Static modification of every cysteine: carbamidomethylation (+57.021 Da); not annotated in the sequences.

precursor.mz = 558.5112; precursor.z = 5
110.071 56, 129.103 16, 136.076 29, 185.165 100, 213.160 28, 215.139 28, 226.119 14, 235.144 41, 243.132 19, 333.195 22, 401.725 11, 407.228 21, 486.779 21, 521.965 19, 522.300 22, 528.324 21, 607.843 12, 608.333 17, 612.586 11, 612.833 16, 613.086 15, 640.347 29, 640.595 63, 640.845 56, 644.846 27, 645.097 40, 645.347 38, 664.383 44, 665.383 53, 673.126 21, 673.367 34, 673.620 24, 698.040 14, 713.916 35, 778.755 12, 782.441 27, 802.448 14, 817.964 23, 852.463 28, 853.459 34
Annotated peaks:
immonium H: 110.071
y1-H2O: 129.103
a2: 185.165
b2: 213.160
internal-IE-CO: 215.139
internal-IE: 243.132
y5^2: 333.195
y6^2: 401.725
y8^2: 486.779
y13^3: 521.965
y13^3 M+1: 522.300
y4: 528.324
y10^2: 607.843
y11^2: 664.383
y5: 665.383
y18^3: 698.040
y12^2: 713.916
y20^3: 778.755
y13^2: 782.441
y6: 802.448
y14^2: 817.964
Proposed peptides:
1) VIELNKDENVAHVLLEGLHHQRPK (confident)
Chemical formula: C123H202N38O36
Calculated monoisotopic mass: 2787.5144 Da
Mass error: +1.9 ppm
Cleavages seen: 12 of 23
Species: Homo sapiens
Neutral mass: 2787.520 Da
Order not fixed by the main ion series: V1-I2, E3-L4, N5-K6, D7-V10, L15-E16, G17-L18, Q21-K24

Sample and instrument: The analysed material came from Homo sapiens. Enzyme used for proteolysis: trypsin. Precursors were fragmented using HCD.